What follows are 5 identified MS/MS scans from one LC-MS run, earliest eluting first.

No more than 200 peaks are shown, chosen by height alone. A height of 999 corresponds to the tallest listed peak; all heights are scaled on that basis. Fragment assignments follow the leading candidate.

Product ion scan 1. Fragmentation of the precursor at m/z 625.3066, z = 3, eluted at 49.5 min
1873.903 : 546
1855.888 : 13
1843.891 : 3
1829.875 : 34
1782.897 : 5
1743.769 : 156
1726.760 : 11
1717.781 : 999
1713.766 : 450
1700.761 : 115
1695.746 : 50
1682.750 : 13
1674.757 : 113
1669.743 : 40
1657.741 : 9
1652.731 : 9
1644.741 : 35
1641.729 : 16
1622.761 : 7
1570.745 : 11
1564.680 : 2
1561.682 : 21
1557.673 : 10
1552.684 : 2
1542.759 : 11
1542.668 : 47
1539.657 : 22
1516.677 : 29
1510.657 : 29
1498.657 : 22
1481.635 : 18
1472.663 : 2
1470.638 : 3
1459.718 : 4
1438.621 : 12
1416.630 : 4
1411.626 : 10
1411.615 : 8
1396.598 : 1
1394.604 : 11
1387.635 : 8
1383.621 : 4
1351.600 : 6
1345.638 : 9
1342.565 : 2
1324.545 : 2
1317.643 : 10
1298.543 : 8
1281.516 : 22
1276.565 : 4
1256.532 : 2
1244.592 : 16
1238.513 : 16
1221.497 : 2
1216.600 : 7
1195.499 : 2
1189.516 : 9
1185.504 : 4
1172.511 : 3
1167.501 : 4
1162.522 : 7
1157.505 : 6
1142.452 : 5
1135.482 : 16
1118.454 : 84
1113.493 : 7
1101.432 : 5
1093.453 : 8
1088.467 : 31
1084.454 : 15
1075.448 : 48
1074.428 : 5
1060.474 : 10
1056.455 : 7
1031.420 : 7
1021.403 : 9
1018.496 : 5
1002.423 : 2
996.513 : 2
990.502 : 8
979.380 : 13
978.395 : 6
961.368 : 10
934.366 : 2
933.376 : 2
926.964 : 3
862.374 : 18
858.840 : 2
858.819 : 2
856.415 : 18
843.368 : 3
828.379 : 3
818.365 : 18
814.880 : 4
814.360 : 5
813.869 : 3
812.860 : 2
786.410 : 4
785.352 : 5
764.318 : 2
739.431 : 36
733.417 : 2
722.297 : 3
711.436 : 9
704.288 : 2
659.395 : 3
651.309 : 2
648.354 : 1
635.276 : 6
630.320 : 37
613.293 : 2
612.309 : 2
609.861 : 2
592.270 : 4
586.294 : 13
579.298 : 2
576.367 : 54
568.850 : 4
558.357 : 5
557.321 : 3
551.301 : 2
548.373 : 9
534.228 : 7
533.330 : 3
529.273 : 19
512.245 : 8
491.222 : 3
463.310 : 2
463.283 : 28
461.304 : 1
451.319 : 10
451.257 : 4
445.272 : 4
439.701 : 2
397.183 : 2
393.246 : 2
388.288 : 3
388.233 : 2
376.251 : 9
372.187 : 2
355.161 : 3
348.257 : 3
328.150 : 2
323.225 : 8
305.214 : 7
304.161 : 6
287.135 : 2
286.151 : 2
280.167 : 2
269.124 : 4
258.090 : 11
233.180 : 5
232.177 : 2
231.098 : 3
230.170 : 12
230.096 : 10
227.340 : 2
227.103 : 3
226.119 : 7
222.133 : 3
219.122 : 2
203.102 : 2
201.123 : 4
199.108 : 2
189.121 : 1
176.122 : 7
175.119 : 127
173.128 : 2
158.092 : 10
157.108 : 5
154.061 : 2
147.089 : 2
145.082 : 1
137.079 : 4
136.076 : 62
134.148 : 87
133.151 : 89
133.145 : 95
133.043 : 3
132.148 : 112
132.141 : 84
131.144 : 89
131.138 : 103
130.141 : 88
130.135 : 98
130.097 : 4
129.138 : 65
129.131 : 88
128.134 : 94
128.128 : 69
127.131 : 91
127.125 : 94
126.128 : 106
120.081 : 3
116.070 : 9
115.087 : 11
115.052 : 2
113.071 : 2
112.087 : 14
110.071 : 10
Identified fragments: 175.12 [y1] | 304.16 [y2] | 529.27 [y4] | 630.32 [y5] | 439.70 [y7(2+)] | 1135.48 [y9] | 1298.54 [y10] | 1411.63 [y11] | 1498.66 [y12] | 376.25 [b1] | 463.28 [b2] | 576.37 [b3] | 739.43 [b4] | 996.51 [b6] | 1244.59 [b8] | 1345.64 [b9] | 1570.75 [b11] | 157.11 [y1-18] | 158.09 [y1-17] | 286.15 [y2-18] | 287.14 [y2-17] | 512.25 [y4-17] | 612.31 [y5-18] | 613.29 [y5-17] | 764.32 [y6-17] | 1021.40 [y8-17] | 1118.45 [y9-17] | 1281.52 [y10-17] | 1394.60 [y11-17] | 1481.64 [y12-17] | 445.27 [b2-18] | 558.36 [b3-18] | 348.26 [a1] | 548.37 [a3] | 711.44 [a4] | 1216.60 [a8] | 1317.64 [a9] | 1542.76 [a11] | 1873.90 [precursor] | 112.09 [imm. R-17] | 133.04 [imm. C(cam)] | 136.08 [imm. Y] | 305.21 [cleaved tag] | 126.13 [tag reporter] | 127.13 [tag reporter] | 127.13 [tag reporter] | 128.13 [tag reporter] | 128.13 [tag reporter] | 129.13 [tag reporter] | 129.14 [tag reporter] | 130.14 [tag reporter] | 130.14 [tag reporter] | 131.14 [tag reporter] | 131.14 [tag reporter] | 132.14 [tag reporter] | 132.15 [tag reporter] | 133.15 [tag reporter] | 133.15 [tag reporter] | 134.15 [tag reporter] | 137.08 [imm. Y 13C] | 176.12 [y1 13C]
Best candidate: (tmtpro)-ASLYPC(cam)PETPQER with a sodium ion in place of a proton (+21.982 Da); the site is not settled
Confidence in the match: high, 90%
From protein: V-type proton ATPase 116 kDa subunit a 1 (Atp6v0a1, P25286)
Protein positions: 242-254
Taxon: Rattus norvegicus

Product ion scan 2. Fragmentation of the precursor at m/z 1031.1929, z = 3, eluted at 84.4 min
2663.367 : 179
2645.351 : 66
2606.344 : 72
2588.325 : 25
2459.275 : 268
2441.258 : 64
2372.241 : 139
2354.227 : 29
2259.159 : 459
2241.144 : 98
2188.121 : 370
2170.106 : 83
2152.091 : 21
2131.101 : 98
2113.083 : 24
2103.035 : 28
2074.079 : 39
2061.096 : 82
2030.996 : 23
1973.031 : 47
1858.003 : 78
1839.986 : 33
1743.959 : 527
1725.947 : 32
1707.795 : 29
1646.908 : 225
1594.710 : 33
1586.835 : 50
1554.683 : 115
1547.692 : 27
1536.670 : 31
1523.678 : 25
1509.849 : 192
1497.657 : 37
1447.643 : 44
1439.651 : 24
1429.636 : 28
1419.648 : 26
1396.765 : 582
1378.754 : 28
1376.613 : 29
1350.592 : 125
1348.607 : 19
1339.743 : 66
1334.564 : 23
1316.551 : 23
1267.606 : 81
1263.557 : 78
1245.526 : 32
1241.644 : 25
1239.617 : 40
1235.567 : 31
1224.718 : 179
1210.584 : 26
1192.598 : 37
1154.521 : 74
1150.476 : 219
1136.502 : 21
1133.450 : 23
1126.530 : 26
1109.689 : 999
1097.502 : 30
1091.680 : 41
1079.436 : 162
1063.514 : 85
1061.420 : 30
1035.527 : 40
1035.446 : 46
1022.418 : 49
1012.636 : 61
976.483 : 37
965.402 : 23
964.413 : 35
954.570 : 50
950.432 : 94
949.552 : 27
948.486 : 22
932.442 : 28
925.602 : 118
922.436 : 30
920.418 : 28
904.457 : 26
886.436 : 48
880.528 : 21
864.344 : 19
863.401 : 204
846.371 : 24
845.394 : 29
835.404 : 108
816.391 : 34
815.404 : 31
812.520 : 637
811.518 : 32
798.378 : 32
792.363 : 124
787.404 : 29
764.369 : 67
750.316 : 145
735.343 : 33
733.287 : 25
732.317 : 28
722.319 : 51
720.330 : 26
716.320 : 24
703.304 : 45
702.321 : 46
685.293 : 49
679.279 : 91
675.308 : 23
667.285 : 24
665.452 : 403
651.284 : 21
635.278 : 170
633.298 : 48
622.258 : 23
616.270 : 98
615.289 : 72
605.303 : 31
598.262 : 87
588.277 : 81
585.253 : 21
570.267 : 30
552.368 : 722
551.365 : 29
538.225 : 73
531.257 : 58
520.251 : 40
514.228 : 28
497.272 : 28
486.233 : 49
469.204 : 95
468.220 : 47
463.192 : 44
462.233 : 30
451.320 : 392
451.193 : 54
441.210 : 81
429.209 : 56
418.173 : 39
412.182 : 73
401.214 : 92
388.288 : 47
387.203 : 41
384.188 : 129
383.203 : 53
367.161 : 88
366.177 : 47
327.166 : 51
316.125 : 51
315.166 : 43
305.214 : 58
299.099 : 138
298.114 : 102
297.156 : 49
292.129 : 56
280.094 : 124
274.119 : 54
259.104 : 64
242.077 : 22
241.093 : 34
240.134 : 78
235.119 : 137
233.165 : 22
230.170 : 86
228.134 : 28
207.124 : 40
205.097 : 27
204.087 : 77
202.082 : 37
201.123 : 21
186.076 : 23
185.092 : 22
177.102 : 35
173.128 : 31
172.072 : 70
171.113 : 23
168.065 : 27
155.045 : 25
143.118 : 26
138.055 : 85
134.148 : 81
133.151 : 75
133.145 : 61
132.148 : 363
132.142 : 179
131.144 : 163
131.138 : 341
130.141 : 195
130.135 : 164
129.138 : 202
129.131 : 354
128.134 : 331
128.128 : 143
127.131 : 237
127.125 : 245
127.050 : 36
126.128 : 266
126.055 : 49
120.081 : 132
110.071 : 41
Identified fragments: 451.32 [y1] | 552.37 [y2] | 665.45 [y3] | 812.52 [y4] | 925.60 [y5] | 1012.64 [y6] | 1109.69 [y7] | 1224.72 [y8] | 1339.74 [y9] | 1396.77 [y10] | 1509.85 [y11] | 1646.91 [y12] | 1743.96 [y13] | 1858.00 [y14] | 1973.03 [y15] | 2074.08 [y16] | 2131.10 [y17] | 2188.12 [y18] | 2259.16 [y19] | 2372.24 [y20] | 2459.28 [y21] | 2606.34 [y22] | 2663.37 [y23] | 172.07 [b2] | 259.10 [b3] | 316.13 [b4] | 429.21 [b5] | 486.23 [b6] | 633.30 [b7] | 720.33 [b8] | 904.46 [b10] | 1348.61 [b15] | 1091.68 [y7-18] | 1378.75 [y10-18] | 1725.95 [y13-18] | 1839.99 [y14-18] | 2113.08 [y17-18] | 2170.11 [y18-18] | 2241.14 [y19-18] | 2354.23 [y20-18] | 2441.26 [y21-18] | 2588.33 [y22-18] | 2645.35 [y23-18] | 155.05 [b2-17] | 241.09 [b3-18] | 242.08 [b3-17] | 298.11 [b4-18] | 299.10 [b4-17] | 412.18 [b5-17] | 468.22 [b6-18] | 469.20 [b6-17] | 615.29 [b7-18] | 616.27 [b7-17] | 702.32 [b8-18] | 703.30 [b8-17] | 815.40 [b9-18] | 816.39 [b9-17] | 886.44 [b10-18] | 401.21 [a5] | 605.30 [a7] | 143.12 [int GL-28] | 171.11 [int GL] | 173.13 [int SI-28] | 177.10 [int GF-28] | 185.09 [int PS] | 201.12 [int SI] | 202.08 [int NS] | 205.10 [int GF] | 207.12 [int PH-28] | 228.13 [int GLG] | 235.12 [int PH] | 274.12 [int GFS-18] | 292.13 [int GFS] | 315.17 [int SGLG] | 520.25 [int PHIGD] | 635.28 [int PHIGDD] | 110.07 [imm. H] | 120.08 [imm. F] | 305.21 [cleaved tag] | 126.13 [tag reporter] | 127.13 [tag reporter] | 127.13 [tag reporter] | 128.13 [tag reporter] | 128.13 [tag reporter] | 129.13 [tag reporter] | 129.14 [tag reporter] | 130.14 [tag reporter] | 130.14 [tag reporter] | 131.14 [tag reporter] | 131.14 [tag reporter] | 132.14 [tag reporter] | 132.15 [tag reporter] | 133.15 [tag reporter] | 133.15 [tag reporter] | 134.15 [tag reporter]
Best candidate: GNSGLGFSIAGGTDNPHIGDDPSIFITK(tmtpro)
Confidence in the match: very high, 98%
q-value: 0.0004
From protein: Disks large homolog 4 (Dlg4, P31016)
Protein positions: 71-98
Taxon: Rattus norvegicus

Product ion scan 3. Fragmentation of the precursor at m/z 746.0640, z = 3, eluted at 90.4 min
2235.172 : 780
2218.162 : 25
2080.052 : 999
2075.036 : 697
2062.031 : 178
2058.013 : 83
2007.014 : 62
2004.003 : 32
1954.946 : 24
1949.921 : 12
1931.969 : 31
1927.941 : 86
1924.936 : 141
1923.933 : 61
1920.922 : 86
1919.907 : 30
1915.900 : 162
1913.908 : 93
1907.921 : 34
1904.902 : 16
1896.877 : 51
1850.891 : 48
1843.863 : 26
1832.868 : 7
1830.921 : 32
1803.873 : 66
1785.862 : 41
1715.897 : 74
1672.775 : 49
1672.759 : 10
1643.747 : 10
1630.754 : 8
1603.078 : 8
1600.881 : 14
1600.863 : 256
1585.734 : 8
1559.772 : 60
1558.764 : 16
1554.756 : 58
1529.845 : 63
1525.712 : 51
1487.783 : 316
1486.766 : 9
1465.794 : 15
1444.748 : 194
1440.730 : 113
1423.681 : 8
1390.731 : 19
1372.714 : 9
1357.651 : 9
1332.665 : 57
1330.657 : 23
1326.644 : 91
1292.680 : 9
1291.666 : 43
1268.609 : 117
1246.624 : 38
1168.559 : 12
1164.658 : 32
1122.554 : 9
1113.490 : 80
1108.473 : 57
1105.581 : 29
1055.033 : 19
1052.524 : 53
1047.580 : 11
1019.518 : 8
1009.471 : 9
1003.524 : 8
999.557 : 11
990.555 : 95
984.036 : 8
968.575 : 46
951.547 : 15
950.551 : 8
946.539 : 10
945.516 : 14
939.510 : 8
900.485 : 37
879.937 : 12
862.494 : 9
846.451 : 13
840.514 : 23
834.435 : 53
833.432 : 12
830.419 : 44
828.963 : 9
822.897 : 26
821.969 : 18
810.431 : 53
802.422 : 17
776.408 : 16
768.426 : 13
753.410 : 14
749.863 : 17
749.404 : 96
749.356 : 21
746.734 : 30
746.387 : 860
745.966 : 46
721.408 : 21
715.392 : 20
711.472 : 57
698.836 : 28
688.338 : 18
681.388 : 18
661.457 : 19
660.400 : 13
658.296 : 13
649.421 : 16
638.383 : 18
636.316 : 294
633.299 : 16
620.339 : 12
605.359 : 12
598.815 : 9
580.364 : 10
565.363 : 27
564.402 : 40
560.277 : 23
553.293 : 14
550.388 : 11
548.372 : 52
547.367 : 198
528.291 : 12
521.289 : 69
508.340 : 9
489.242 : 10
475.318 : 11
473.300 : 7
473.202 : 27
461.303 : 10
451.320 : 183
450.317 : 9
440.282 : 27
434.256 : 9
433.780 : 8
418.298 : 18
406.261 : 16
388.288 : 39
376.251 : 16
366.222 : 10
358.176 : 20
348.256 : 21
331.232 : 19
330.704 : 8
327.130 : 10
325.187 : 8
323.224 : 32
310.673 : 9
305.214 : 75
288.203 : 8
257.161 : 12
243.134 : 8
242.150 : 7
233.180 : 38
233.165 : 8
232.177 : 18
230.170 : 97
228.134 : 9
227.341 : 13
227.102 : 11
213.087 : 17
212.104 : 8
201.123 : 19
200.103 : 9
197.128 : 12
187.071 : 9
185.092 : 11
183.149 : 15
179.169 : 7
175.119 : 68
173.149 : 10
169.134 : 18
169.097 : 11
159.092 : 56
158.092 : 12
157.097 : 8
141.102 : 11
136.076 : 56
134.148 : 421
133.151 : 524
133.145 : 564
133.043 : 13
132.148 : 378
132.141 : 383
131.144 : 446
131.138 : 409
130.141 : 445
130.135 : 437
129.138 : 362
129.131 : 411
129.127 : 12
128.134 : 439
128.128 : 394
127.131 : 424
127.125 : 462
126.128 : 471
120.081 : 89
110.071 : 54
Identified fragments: 451.32 [y1] | 564.40 [y2] | 711.47 [y3] | 840.51 [y4] | 968.58 [y5] | 1105.58 [y6] | 553.29 [y6(2+)] | 1291.67 [y7] | 1390.73 [y8] | 1487.78 [y9] | 1600.86 [y10] | 1715.90 [y11] | 1830.92 [y12] | 406.26 [b1] | 521.29 [b2] | 636.32 [b3] | 749.40 [b4] | 846.45 [b5] | 945.52 [b6] | 1268.61 [b8] | 1525.71 [b10] | 1672.78 [b11] | 1785.86 [b12] | 951.55 [y5-17] | 1372.71 [y8-18] | 721.41 [a4] | 120.08 [imm. F] | 159.09 [imm. W] | 305.21 [cleaved tag] | 126.13 [tag reporter] | 127.13 [tag reporter] | 127.13 [tag reporter] | 128.13 [tag reporter] | 128.13 [tag reporter] | 129.13 [tag reporter] | 129.13 [tag reporter] | 129.14 [tag reporter] | 130.14 [tag reporter] | 130.14 [tag reporter] | 131.14 [tag reporter] | 131.14 [tag reporter] | 132.14 [tag reporter] | 132.15 [tag reporter] | 133.15 [tag reporter] | 133.15 [tag reporter] | 134.15 [tag reporter] | 1292.68 [y7 13C]
Best candidate: (tmtpro)-TDDIPVWDQEFLK(tmtpro) with a sodium ion in place of a proton (+21.982 Da); the site is not settled
Confidence in the match: high, 90%

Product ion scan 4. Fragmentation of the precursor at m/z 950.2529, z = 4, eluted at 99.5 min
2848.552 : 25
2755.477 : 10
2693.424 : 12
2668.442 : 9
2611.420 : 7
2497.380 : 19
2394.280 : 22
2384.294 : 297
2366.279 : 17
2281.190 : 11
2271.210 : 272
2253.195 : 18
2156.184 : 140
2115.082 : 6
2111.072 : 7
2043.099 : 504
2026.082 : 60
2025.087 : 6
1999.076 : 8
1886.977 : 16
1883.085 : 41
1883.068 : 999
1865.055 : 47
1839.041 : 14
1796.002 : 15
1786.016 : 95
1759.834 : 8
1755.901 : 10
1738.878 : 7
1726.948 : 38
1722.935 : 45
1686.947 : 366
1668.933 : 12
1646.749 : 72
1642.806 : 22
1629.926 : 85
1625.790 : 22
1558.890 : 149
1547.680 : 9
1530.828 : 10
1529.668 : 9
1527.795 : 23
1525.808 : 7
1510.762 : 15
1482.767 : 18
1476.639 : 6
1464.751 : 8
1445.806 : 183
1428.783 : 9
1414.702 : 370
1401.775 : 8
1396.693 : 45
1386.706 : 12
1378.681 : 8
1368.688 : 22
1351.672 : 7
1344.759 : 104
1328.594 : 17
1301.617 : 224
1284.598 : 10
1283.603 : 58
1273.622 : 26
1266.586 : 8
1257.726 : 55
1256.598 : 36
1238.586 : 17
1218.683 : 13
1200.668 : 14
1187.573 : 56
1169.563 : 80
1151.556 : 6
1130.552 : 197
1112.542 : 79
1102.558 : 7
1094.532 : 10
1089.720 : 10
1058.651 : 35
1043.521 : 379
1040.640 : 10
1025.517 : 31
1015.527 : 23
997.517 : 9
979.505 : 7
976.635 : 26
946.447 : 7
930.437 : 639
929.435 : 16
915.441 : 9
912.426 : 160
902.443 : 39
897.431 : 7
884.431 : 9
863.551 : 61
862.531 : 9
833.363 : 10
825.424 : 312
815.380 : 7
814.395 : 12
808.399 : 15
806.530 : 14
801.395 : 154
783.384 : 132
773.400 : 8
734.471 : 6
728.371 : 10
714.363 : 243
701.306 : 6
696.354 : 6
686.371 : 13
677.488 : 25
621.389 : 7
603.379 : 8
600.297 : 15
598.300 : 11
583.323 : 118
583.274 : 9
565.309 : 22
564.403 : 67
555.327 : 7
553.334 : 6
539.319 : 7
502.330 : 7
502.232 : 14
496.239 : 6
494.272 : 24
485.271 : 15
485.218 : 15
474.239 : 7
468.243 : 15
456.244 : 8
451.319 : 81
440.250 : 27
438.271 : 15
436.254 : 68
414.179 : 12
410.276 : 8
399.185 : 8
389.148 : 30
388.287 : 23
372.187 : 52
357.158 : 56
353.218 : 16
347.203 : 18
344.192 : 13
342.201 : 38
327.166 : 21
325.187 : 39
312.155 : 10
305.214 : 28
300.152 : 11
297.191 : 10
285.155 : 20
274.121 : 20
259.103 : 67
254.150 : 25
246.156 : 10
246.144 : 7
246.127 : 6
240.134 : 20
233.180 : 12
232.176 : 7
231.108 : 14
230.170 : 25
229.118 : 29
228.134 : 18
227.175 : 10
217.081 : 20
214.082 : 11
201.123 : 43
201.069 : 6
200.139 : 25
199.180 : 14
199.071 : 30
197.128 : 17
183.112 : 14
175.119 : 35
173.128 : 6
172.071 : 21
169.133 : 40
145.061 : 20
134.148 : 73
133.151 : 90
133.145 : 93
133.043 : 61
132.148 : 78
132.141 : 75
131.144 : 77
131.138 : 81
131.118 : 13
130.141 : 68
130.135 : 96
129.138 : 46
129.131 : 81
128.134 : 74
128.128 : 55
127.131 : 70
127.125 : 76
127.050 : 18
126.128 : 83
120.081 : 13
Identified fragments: 175.12 [y1] | 246.16 [y2] | 347.20 [y3] | 494.27 [y4] | 565.31 [y5] | 728.37 [y6] | 825.42 [y7] | 1257.73 [y8] | 1344.76 [y9] | 1445.81 [y10] | 1558.89 [y11] | 1629.93 [y12] | 1686.95 [y13] | 1786.02 [y14] | 1883.07 [y15] | 2043.10 [y16] | 2156.18 [y17] | 2271.21 [y18] | 2384.29 [y19] | 2497.38 [y20] | 2611.42 [y21] | 2668.44 [y22] | 2755.48 [y23] | 436.25 [b1] | 583.32 [b2] | 714.36 [b3] | 801.40 [b4] | 930.44 [b5] | 1043.52 [b6] | 1130.55 [b7] | 1187.57 [b8] | 1301.62 [b9] | 1414.70 [b10] | 1527.80 [b11] | 1642.81 [b12] | 1755.90 [b13] | 808.40 [y7-17] | 1428.78 [y10-17] | 1668.93 [y13-18] | 1865.06 [y15-18] | 2025.09 [y16-18] | 2026.08 [y16-17] | 2253.20 [y18-18] | 2366.28 [y19-18] | 696.35 [b3-18] | 783.38 [b4-18] | 912.43 [b5-18] | 1025.52 [b6-18] | 1112.54 [b7-18] | 1169.56 [b8-18] | 1283.60 [b9-18] | 1396.69 [b10-18] | 1510.76 [b11-17] | 1625.79 [b12-17] | 1738.88 [b13-17] | 555.33 [a2] | 686.37 [a3] | 773.40 [a4] | 902.44 [a5] | 1015.53 [a6] | 1102.56 [a7] | 1273.62 [a9] | 1386.71 [a10] | 127.05 [int SG-18] | 145.06 [int SG] | 169.13 [int PV-28] | 172.07 [int GN] | 173.13 [int LS-28] | 183.11 [int LS-18] | 197.13 [int PV] | 199.07 [int SE-18] | 199.18 [int II-28] | 200.14 [int NI-28] | 201.12 [int LS] | 217.08 [int SE] | 227.18 [int II] | 228.13 [int NI] | 229.12 [int ID] | 246.13 [int IC(cam)-28] | 254.15 [int PVG] | 259.10 [int SGN] | 274.12 [int IC(cam)] | 285.16 [int GNI] | 325.19 [int PVGA] | 342.20 [int IID] | 357.16 [int C(cam)PV] | 372.19 [int LSGN] | 389.15 [int DIC(cam)] | 414.18 [int C(cam)PVG] | 438.27 [int PVGAL] | 456.24 [int NIID] | 502.23 [int IDIC(cam)] | 539.32 [int PVGALT] | 603.38 [int TSK(tmtpro)-18] | 621.39 [int TSK(tmtpro)] | 734.47 [int LTSK(tmtpro)] | 120.08 [imm. F] | 133.04 [imm. C(cam)] | 305.21 [cleaved tag] | 126.13 [tag reporter] | 127.13 [tag reporter] | 127.13 [tag reporter] | 128.13 [tag reporter] | 128.13 [tag reporter] | 129.13 [tag reporter] | 129.14 [tag reporter] | 130.14 [tag reporter] | 130.14 [tag reporter] | 131.14 [tag reporter] | 131.14 [tag reporter] | 132.14 [tag reporter] | 132.15 [tag reporter] | 133.15 [tag reporter] | 133.15 [tag reporter] | 134.15 [tag reporter] | 1284.60 [b9-18 13C]
Best candidate: (tmtpro)-MFMSELSGNIIDIC(cam)PVGALTSK(tmtpro)PYAFTAR
Confidence in the match: very high, 99%
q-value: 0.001
From protein: NADH-ubiquinone oxidoreductase 75 kDa subunit, mitochondrial (Ndufs1, Q66HF1)
Protein positions: 213-241
Taxon: Rattus norvegicus

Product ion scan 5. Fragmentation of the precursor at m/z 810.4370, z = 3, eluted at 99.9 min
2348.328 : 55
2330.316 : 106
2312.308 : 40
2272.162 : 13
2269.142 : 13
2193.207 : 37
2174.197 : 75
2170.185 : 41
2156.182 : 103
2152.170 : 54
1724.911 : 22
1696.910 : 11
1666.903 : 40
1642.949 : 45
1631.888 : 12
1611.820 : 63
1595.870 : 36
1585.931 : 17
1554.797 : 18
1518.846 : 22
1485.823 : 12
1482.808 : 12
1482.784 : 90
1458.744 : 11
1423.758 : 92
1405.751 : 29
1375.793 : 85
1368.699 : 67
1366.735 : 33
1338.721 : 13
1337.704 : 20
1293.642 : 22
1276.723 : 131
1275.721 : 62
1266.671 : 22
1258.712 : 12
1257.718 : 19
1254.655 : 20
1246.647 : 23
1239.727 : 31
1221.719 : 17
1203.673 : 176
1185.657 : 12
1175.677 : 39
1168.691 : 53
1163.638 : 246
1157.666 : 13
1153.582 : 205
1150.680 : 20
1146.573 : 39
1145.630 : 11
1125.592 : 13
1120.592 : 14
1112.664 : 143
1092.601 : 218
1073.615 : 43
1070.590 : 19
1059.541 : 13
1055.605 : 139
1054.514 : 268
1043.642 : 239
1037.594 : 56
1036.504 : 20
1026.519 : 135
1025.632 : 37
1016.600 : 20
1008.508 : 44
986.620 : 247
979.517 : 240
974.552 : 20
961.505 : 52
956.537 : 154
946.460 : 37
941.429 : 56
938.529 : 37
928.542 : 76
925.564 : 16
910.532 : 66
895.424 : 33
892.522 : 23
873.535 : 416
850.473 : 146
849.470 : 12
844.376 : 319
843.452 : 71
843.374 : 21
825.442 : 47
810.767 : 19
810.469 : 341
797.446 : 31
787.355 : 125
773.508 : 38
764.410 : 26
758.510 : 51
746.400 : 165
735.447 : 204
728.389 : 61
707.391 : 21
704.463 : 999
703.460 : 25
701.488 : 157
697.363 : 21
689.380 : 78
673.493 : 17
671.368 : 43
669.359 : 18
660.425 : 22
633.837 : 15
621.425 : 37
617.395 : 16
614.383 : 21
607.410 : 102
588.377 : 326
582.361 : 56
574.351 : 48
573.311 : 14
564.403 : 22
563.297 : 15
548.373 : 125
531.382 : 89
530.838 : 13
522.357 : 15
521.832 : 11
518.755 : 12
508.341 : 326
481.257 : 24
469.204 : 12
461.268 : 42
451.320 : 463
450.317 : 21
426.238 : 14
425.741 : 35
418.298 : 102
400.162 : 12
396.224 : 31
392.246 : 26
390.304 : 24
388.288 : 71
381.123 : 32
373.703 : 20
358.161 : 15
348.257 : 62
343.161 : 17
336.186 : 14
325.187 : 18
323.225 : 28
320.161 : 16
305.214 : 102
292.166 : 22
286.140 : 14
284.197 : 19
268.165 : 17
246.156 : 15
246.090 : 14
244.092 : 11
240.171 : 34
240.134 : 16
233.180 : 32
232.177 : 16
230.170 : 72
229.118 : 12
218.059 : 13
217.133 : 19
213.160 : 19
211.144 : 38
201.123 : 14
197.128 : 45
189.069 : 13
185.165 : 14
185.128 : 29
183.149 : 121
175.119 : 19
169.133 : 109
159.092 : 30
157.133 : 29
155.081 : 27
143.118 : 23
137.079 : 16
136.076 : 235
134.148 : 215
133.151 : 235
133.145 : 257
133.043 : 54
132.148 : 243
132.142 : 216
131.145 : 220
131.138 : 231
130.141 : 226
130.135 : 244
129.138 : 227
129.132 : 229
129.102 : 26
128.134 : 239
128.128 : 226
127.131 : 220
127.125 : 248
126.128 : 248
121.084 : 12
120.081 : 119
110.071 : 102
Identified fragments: 451.32 [y1] | 588.38 [y2] | 735.45 [y3] | 850.47 [y4] | 425.74 [y4(2+)] | 979.52 [y5] | 1092.60 [y6] | 1163.64 [y7] | 1276.72 [y8] | 1375.79 [y9] | 1585.93 [y11] | 1642.95 [y12] | 392.25 [b1] | 787.36 [b4] | 844.38 [b5] | 941.43 [b6] | 1054.51 [b7] | 1153.58 [b8] | 1266.67 [b9] | 1337.70 [b10] | 961.51 [y5-18] | 481.26 [y5-18(2+)] | 1145.63 [y7-18] | 573.31 [y7-18(2+)] | 461.27 [b2-98] | 574.35 [b3-98] | 689.38 [b4-98] | 746.40 [b5-98] | 843.45 [b6-98] | 956.54 [b7-98] | 1036.50 [b7-18] | 1055.61 [b8-98] | 1168.69 [b9-98] | 1239.73 [b10-98] | 1026.52 [a7] | 1125.59 [a8] | 268.17 [int GPI] | 284.20 [int VLA] | 286.14 [int LDG] | 358.16 [int IED] | 400.16 [int DFH] | 110.07 [imm. H] | 120.08 [imm. F] | 305.21 [cleaved tag] | 126.13 [tag reporter] | 127.13 [tag reporter] | 127.13 [tag reporter] | 128.13 [tag reporter] | 128.13 [tag reporter] | 129.13 [tag reporter] | 129.14 [tag reporter] | 130.14 [tag reporter] | 130.14 [tag reporter] | 131.14 [tag reporter] | 131.15 [tag reporter] | 132.14 [tag reporter] | 132.15 [tag reporter] | 133.15 [tag reporter] | 133.15 [tag reporter] | 134.15 [tag reporter] | 121.08 [imm. F 13C]
Best candidate: (tmtpro)-SS(ph)LDGPIVLAIEDFHK(tmtpro)
Confidence in the match: high, 95%
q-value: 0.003
From protein: Cytoplasmic FMR1-interacting protein (Cyfip2, A0A0G2JT63)
Protein positions: 606-621
Taxon: Rattus norvegicus

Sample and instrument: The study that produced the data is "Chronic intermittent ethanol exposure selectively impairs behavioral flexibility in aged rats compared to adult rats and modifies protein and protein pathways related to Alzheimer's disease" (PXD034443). This sample is of Rattus norvegicus origin. Sample conditions: material: hippocampus; time: young adult (8 weeks old at start); tmt mix: ethanol gavage and water gavage rats; fraction: 21. Proteins were cut into peptides with trypsin. Instrument of acquisition: Q Exactive HF.